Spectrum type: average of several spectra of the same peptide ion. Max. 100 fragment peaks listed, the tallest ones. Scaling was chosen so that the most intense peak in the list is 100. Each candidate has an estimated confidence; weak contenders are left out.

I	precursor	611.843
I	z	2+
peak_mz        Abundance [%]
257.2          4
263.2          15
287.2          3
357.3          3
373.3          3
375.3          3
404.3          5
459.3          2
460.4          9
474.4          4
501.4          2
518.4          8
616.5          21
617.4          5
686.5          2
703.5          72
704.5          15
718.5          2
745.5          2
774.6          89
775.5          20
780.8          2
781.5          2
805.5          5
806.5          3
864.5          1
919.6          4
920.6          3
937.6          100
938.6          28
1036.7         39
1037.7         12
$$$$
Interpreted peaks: 373.3 is y3 +VVR, 460.4 is y4 +S, 616.5 is y6 +VG, 703.5 is y7 +S, 774.6 is y8 +A, 937.6 is y9 +Y, 1036.7 is y10 +V, 257.2 is y2-NH3, 686.5 is y7-NH3, 919.6 is y9-H2O, 745.5 is b8-H2O, 617.4 is y6 M+1, 704.5 is y7 M+1, 775.5 is y8 M+1, 938.6 is y9 M+1, 1037.7 is y10 M+1
Leading candidate: SVVYASVGSVVR - 99%
Formula: C54H91N15O17
Calculated mass: 1221.6717 Da
Backbone bonds with an ion: 7 of 11
Order not shown by the fragments: S1-V2, V7-G8, V10-R12

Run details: Organism of origin: Zea mays. Precursor fragmentation: HCD. The fragment scans are low resolution (about ±0.5 m/z).